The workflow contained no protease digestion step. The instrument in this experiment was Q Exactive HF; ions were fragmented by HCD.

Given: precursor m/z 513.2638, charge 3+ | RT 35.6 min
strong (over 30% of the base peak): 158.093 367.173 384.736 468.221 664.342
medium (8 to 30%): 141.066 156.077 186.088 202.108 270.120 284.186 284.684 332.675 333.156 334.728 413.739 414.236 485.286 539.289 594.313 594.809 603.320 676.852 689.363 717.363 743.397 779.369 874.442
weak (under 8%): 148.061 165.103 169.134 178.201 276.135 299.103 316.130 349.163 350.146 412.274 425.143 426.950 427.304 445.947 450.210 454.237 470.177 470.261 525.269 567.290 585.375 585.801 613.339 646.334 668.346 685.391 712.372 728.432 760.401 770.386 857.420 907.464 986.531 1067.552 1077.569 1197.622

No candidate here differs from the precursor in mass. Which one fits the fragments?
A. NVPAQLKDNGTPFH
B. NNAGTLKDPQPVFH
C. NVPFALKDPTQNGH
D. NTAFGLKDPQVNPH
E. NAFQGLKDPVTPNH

E (NAFQGLKDPVTPNH). The matched b and y ions number 2 for A, 2 for B, 2 for C, 3 for D and 18 for E.

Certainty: almost certain, 99%
Fragment ions: 367.17 -> y3 | 468.22 -> y4 | 664.34 -> y6 | 158.09 -> a2 | 156.08 -> y1 | 676.85 -> y12^2 | 186.09 -> b2 | 333.16 -> b3 | 539.29 -> y10^2 | 594.81 -> y11-NH3^2 | 332.68 -> y6^2 | 779.37 -> y7 | 874.44 -> b8 | 270.12 -> y2 | 603.32 -> y11^2 | 594.31 -> y11-H2O^2 | 414.24 -> GLKD internal | 276.14 -> FQ internal | 712.37 -> y13^2 | 907.46 -> y8 | 350.15 -> y3-NH3 | 1077.57 -> y10 | 349.16 -> y3-H2O | 454.24 -> y8^2 | 668.35 -> y12-NH3^2 | 857.42 -> b8-NH3 | 316.13 -> b3-NH3 | 646.33 -> y6-H2O | 567.29 -> y5 | 450.21 -> y4-H2O